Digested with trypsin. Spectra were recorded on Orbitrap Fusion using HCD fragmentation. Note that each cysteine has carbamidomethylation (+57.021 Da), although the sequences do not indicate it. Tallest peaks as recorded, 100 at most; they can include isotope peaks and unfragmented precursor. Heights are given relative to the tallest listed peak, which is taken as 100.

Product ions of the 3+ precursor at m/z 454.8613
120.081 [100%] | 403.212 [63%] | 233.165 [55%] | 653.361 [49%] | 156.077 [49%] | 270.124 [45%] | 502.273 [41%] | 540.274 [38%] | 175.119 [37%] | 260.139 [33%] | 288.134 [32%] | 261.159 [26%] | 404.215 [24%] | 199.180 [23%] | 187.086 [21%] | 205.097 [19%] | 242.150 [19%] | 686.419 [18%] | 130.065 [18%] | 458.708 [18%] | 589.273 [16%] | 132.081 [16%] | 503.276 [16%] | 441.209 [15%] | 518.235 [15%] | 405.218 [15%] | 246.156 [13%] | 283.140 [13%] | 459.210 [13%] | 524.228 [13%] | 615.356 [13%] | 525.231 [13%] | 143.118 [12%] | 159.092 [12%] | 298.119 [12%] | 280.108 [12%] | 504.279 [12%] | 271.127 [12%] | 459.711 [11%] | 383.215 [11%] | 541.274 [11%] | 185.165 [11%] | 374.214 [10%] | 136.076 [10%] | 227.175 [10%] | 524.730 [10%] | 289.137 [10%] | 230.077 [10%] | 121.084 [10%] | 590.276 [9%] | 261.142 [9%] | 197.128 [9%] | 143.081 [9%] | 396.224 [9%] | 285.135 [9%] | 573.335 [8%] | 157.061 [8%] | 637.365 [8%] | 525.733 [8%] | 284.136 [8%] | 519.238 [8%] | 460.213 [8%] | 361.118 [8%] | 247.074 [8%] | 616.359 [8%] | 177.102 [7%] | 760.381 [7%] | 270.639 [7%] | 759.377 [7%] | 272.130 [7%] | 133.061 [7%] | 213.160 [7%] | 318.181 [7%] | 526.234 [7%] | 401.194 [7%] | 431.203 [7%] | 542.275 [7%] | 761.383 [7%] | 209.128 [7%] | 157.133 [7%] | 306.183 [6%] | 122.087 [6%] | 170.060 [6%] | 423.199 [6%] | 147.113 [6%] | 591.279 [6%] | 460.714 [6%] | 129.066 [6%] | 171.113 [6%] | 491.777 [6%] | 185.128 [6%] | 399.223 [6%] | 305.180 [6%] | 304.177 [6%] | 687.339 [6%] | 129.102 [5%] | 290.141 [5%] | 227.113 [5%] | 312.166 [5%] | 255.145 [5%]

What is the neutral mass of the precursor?
In daltons, 1361.562, from (m/z − 1.00728) × 3.

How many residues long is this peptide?
Residues: 10.

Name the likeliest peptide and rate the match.
EWMDNFHPMR (prob. 0.99)

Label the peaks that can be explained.
120.081 -> Imm-F | 403.212 -> y3 | 540.274 -> y4 | 175.119 -> y1 | 288.134 -> a2 | 404.215 -> y3 iso1 | 458.708 -> y7(2+) | 459.210 -> y7(2+) iso1 | 524.228 -> y8(2+) | 525.231 -> y8(2+) iso2 | 159.092 -> Imm-W | 298.119 -> b2-H2O | 459.711 -> y7(2+) iso2 | 541.274 -> y4 iso1 | 524.730 -> y8(2+) iso1 | 289.137 -> a2 iso1 | 121.084 -> Imm-F iso1 | 525.733 -> y8(2+) iso3 | 460.213 -> y7(2+) iso3 | 361.118 -> int. MDN | 270.639 -> y4(2+) | 401.194 -> y6(2+) | 542.275 -> y4 iso2 | 687.339 -> y5

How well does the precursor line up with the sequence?
A theoretical m/z of 454.8621 puts the error at -1.8 ppm.

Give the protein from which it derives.
Ribosomal protein L11 methyltransferase (prmA, P0A8T3), residues 98 to 107.